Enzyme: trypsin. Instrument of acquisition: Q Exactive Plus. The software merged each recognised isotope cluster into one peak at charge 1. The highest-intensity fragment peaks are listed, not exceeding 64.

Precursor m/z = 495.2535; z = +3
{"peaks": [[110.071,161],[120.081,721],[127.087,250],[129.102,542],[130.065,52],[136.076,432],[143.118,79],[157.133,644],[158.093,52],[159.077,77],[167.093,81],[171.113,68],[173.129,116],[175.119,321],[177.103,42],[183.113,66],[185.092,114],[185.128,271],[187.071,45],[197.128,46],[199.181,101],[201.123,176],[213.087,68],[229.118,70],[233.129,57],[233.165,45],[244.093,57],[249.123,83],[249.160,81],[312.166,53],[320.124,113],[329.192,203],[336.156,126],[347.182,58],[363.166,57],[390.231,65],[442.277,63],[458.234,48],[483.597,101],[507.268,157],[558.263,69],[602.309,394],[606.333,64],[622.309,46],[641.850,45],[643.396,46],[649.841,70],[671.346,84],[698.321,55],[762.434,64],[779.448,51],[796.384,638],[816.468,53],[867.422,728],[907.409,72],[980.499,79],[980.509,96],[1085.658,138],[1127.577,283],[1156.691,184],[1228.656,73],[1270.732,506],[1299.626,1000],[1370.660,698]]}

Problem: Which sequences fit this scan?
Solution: LAGDFIAH[+57.0215]C[+57.0215]LPGR
Probability: 90%

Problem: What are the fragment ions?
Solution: 175.119 [y1] | 329.192 [y3] | 442.277 [y4] | 602.309 [y5] | 796.384 [y6] | 867.422 [y7] | 980.509 [y8] | 1127.577 [y9] | 1299.626 [y11] | 1370.660 [y12] | 185.128 [b2] | 158.093 [y1-NH3] | 312.166 [y3-NH3] | 157.133 [a2] | 244.093 [internal AGD] | 320.124 [internal GDF] | 110.071 [imm. H] | 120.081 [imm. F]